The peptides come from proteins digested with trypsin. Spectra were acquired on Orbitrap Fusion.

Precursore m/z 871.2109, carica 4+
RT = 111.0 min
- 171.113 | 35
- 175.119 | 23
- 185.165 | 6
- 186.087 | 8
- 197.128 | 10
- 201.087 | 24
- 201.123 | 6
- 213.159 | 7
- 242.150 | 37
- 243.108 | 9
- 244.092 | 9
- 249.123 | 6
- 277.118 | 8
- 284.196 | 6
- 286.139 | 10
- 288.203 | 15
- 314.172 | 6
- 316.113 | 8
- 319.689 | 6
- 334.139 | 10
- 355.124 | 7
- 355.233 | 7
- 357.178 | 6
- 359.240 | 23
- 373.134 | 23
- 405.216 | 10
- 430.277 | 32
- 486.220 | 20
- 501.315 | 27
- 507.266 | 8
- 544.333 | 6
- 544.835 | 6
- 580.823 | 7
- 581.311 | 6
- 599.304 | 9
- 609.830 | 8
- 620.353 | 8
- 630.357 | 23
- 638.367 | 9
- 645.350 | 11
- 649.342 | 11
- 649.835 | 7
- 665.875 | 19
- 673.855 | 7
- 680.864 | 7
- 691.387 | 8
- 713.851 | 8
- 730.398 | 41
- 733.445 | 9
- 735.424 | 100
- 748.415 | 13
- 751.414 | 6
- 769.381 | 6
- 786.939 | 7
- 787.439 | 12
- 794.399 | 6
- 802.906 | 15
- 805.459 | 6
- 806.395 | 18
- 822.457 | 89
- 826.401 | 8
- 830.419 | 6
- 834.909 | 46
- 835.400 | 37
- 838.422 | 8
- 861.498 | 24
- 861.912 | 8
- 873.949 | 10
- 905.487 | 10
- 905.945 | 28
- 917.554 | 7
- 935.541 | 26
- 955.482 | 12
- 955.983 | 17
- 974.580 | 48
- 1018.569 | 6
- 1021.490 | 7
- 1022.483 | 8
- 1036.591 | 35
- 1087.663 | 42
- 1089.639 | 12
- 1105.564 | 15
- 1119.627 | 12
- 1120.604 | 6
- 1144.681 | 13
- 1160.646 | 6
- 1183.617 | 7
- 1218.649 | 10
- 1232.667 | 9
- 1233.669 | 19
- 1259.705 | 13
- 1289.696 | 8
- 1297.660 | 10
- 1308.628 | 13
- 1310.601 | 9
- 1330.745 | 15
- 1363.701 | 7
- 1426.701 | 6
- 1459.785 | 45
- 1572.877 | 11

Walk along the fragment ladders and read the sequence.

Since the precursor at m/z 871.2109 has charge 4+, its neutral mass is 3480.814 Da.

y series, C-terminal residue first, counted from water plus a proton (19.018):
y1 175.119: +156.101 = R
y2 288.203: +113.084 = L/I
y3 359.240: +71.037 = A
y4 430.277: +71.037 = A
y5 501.315: +71.038 = A
y6 638.367: +137.052 = H
y7 735.424: +97.057 = P
y8 822.457: +87.033 = S
y9 935.541: +113.084 = L/I
y10 1036.591: +101.050 = T
y11 1183.617: +147.026 = M(+15.99)
y12 1297.660: +114.043 = N
y13 1426.701: +129.041 = E
What remains between the final y ion and the whole peptide (MH+)? 2055.12 = a stretch of undetermined residues

Reading from the N-terminal end, the b series starts at a proton (1.007):
b2 171.113: +170.106 = perhaps A + V, or G + L/I (order unknown)
b3 242.150: +71.037 = A
b4 355.233: +113.083 = L/I
b? 748.415: +393.182 = a stretch of undetermined residues
b? 861.498: +113.083 = L/I
b? 974.580: +113.082 = L/I
b? 1087.663: +113.083 = L/I
b? 1144.681: +57.018 = G
b? 1259.705: +115.024 = D
b? 1330.745: +71.040 = A
b? 1459.785: +129.040 = E
b? 1572.877: +113.092 = L/I

Across the two ladders, b 1572.877 to the complement of y 1426.701: 483.25 = a stretch of undetermined residues

These singly charged ions give only part of the sequence: <170.106>AL<393.182>LLLGDAEL<483.25>ENM[Oxidation]TLSPHAAALR. L is written for L/I.

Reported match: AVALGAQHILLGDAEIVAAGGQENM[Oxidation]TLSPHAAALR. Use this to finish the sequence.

AV accounts for the 170.106 gap (calc. 170.106).
GAQH accounts for the 393.182 gap (calc. 393.176).
VAAGGQ accounts for the 483.25 gap (calc. 483.244).
Peptide mass: 3480.815 Da (calculated).

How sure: almost certain, 99%
Peaks accounted for: 171.113 b2 | 175.119 y1 | 185.165 internal IV-CO | 186.087 internal GQ | 201.087 internal AE | 201.123 internal LS | 213.159 internal IV | 242.150 b3 | 243.108 internal GGQ | 244.092 internal EN | 284.196 internal VAL | 286.139 internal LGD | 288.203 y2 | 314.172 internal AEI | 316.113 internal DAE | 319.689 y6²⁺ | 355.233 b4 | 357.178 internal LGDA | 359.240 y3 | 373.134 internal GDAE | 430.277 y4 | 501.315 y5 | 544.333 b11²⁺ | 544.835 b11²⁺ isotope | 630.357 b13²⁺ | 638.367 y6 | 649.342 y12²⁺ | 665.875 b14²⁺ | 713.851 y13²⁺ | 730.398 b15²⁺ | 735.424 y7 | 748.415 b8 | 769.381 y14-NH3²⁺ | 786.939 b16²⁺ | 787.439 b16²⁺ isotope | 802.906 y16-CH4SO²⁺ | 806.395 y15²⁺ | 822.457 y8 | 826.401 y16-NH3²⁺ | 834.909 y16²⁺ | 861.498 b9 | 861.912 y17-NH3²⁺ | 873.949 y18-CH4SO²⁺ | 905.945 y18²⁺ | 935.541 y9 | 955.482 y19²⁺ | 955.983 y19²⁺ isotope | 974.580 b10 | 1018.569 y10-H2O | 1036.591 y10 | 1087.663 b11 | 1119.627 y11-CH4SO | 1144.681 b12 | 1183.617 y11 | 1233.669 y12-CH4SO | 1259.705 b13 | 1297.660 y12 | 1330.745 b14 | 1426.701 y13 | 1459.785 b15 | 1572.877 b16